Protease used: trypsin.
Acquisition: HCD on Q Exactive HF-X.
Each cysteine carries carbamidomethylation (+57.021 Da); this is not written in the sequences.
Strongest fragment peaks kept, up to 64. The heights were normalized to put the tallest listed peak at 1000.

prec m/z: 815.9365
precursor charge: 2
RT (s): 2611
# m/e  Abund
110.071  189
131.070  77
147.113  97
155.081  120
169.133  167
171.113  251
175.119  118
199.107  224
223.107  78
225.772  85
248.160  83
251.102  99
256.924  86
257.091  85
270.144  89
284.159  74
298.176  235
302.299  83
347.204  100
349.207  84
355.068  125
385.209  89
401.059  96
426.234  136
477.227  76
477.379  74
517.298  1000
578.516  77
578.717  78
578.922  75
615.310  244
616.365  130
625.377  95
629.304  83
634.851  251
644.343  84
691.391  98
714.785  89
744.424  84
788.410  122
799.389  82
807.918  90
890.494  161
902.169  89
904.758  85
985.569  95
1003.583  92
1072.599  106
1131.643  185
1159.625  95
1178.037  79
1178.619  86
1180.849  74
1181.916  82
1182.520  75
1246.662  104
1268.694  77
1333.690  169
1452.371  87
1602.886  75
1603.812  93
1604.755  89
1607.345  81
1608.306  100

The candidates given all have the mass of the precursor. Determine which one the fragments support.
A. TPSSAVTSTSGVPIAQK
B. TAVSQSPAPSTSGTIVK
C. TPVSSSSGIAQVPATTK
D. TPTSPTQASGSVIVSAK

Answer: C
b and y ions with a match: 2 for A, 1 for B, 14 for C and 2 for D.

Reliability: almost certain
Peak annotations:
mz,ion
517.30,y5
171.11,a2
298.18,b3
199.11,b2
1333.69,y14
616.37,y6
1072.60,y11
1246.66,y13
147.11,y1
1159.63,y12
985.57,y10
270.14,int PAT
385.21,b4
744.42,y7
349.21,y3
248.16,y2
284.16,int PVS